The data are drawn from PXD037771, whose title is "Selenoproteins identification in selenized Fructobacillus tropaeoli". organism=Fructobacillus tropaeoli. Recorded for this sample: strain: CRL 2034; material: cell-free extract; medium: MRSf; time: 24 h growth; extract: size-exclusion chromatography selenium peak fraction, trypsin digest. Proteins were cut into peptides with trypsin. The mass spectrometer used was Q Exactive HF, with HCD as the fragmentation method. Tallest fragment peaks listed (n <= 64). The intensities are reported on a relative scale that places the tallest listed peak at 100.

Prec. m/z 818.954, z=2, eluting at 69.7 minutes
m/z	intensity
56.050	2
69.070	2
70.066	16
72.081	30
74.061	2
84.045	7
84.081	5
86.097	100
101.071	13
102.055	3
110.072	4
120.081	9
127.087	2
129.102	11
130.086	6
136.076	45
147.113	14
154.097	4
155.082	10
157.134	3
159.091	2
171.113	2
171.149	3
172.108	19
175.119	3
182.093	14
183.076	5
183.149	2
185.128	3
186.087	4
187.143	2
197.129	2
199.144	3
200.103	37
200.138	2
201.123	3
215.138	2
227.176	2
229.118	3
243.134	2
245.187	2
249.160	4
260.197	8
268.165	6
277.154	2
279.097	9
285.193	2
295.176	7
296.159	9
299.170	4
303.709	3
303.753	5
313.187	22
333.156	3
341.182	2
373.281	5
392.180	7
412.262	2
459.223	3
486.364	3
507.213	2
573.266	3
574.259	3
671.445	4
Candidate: QAIYDLDFGQLLIK (high)
Chemical formula: C77H121N17O22 | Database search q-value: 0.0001 | Protein: DNA polymerase III subunit alpha (dnaE, A0A3F3GZK1) | Location: 472-485 | Species: Fructobacillus tropaeoli | Measured neutral mass: 1635.893 Da | Stretches of unproven order: Q1-A2, Y4-F8, G9-Q10
Fragment annotation:
y1	147.113
y2	260.197
y3	373.281
y4	486.364
y6	671.445
b2	200.103
b3	313.187
y1-H2O	129.102
y1-NH3	130.086
b2-H2O	182.093
b2-NH3	183.076
b3-H2O	295.176
b3-NH3	296.159
b4-NH3	459.223
b5-H2O	573.266
a1	101.071
a2	172.108
a3	285.193
int(AI-CO)	157.134
int(AI)	185.128
int(GQ)	186.087
int(DL-CO)	201.123
int(LL)	227.176
int(DL)	229.118
int(IY-CO)	249.160
int(IY)	277.154
int(YD)	279.097
int(GQL)	299.170
int(FGQ)	333.156
int(IYD)	392.180
imm(Q-NH3)	84.045
imm(K-NH3)	84.081
imm(L/I)	86.097
imm(F)	120.081
imm(Y)	136.076